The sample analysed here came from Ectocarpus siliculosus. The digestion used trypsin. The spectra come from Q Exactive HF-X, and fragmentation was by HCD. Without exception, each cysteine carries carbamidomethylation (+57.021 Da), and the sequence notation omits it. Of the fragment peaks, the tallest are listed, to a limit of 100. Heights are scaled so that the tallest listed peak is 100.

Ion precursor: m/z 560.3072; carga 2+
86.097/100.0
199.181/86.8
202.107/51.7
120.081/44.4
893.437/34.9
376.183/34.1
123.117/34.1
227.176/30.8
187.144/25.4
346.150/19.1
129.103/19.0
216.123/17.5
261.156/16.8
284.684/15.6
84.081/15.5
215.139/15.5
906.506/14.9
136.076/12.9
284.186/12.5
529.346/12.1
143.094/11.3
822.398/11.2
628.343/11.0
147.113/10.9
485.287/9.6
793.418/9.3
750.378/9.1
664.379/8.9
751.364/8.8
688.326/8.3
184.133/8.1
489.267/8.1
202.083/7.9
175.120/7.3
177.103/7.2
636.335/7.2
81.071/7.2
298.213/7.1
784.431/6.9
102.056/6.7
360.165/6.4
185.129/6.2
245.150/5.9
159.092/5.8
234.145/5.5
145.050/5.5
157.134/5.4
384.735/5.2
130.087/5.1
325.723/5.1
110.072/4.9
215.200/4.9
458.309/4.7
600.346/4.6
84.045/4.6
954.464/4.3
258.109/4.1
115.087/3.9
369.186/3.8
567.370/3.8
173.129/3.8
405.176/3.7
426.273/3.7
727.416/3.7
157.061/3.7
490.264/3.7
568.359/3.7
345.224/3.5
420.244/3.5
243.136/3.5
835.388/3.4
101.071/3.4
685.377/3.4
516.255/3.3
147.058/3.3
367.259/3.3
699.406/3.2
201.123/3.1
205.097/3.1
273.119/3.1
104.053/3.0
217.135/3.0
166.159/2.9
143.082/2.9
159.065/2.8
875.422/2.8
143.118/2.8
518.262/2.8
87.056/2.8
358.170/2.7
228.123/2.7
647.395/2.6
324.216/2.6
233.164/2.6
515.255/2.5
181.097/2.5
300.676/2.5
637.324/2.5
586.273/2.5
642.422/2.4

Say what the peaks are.
y1 (147.113), y3 (261.156), y4 (376.183), y5 (489.267), y6 (636.335), y7 (751.364), y8 (822.398), y9 (893.437), b2 (227.176), b3 (298.213), y1-H2O (129.103), y1-NH3 (130.087), y4-H2O (358.170), y9-H2O (875.422), a2 (199.181), int AA-CO (115.087), int AA (143.082), int IA-CO (157.134), int IA (185.129), int AAD (258.109), int AADF (405.176), imm K-NH3 (84.081), imm L/I (86.097), imm F (120.081)

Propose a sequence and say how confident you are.
1. LIAADFLN[Deamidated]GGK: 99%

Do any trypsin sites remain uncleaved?
Count: 0.

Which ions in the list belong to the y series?
y1, y3, y4, y5, y6, y7, y8 and y9.

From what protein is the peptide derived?
Uncharacterized protein (Esi_0176_0024, D8LGR0), residues 126 to 136.

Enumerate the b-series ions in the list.
b2 and b3.